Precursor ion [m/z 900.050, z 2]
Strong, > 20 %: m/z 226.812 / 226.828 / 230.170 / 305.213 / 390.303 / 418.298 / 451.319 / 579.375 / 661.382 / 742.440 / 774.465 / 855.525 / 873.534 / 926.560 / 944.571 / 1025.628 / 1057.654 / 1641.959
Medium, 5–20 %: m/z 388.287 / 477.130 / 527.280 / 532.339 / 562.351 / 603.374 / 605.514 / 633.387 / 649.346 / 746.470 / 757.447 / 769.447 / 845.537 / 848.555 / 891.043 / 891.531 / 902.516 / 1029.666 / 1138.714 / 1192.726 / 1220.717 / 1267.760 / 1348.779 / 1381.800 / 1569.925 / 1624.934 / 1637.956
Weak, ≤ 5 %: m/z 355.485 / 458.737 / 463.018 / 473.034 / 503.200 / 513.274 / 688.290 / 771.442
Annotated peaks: 451.319 y1 +K[TMTpro] | 579.375 y2 +Q | 742.440 y3 +Y | 855.525 y4 +I | 926.560 y5 +A | 1025.628 y6 +V | 1138.714 y7 +I | 1267.760 y8 +E | 1381.800 y9 +N | 418.298 b1 +[TMTpro]-L | 532.339 b2 +N | 661.382 b3 +E | 774.465 b4 +I | 873.534 b5 +V | 944.571 b6 +A | 1057.654 b7 +I | 1220.717 b8 +Y | 1348.779 b9 +Q | 562.351 y2-NH3 | 757.447 b4-NH3 | 390.303 a1 | 633.387 a3 | 746.470 a4 | 845.537 a5 | 1029.666 a7 | 1192.726 a8 | 891.043 precursor-H2O++ | 891.531 precursor-NH3++ | 305.213 tag ion
Best hit: [TMTpro]-LNEIVAIYQK[TMTpro] - 99%
PTMs: a TMTpro tag on the N-terminus and a TMTpro tag on K10 | Calculated monoisotopic mass: 1798.0850 Da | Matched intensity: 76% | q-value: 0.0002 | Precursor neutral mass: 1798.085 Da | Order not fixed by the main ion series: none

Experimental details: The protein sample was treated with trypsin for digestion. Acquisition was done on Orbitrap Fusion Lumos.